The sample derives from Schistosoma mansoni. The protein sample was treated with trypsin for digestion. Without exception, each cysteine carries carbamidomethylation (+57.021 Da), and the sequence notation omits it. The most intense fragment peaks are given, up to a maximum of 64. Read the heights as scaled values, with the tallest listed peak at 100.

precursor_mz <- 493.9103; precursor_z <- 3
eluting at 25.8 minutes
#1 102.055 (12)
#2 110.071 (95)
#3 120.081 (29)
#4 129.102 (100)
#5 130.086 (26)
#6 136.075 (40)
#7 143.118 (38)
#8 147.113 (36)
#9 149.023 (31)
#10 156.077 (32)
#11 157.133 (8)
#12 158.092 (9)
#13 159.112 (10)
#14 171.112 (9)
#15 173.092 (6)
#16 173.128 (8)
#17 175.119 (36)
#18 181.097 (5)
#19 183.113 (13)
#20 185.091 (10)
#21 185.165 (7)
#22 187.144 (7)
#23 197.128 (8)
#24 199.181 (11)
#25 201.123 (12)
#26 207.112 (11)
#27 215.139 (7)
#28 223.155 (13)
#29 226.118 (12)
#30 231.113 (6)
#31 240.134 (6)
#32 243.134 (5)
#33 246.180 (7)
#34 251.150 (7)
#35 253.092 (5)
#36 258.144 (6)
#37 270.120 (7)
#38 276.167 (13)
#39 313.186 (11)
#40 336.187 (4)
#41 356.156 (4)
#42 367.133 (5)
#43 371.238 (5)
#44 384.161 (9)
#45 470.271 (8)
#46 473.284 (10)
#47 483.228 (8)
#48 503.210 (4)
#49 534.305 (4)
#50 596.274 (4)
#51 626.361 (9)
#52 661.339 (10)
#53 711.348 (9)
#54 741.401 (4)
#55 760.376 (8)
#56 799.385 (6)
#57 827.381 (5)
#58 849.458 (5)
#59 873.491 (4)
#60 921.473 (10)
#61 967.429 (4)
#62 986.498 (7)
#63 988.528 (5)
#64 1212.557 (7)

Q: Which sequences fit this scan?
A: GLPSGNKDEVVNNH
ID confidence: 99%

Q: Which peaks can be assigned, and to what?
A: H immonium at 110.071, a2 at 143.118, y1 at 156.077, E immonium at 102.055, int(VVN) at 313.186, b2 at 171.112, y3 at 384.161, y6 at 711.348, y4 at 483.228, y11 at 1212.557, y2 at 270.120, y3-NH3 at 367.133, y2-NH3 at 253.092, int(PSGN) at 356.156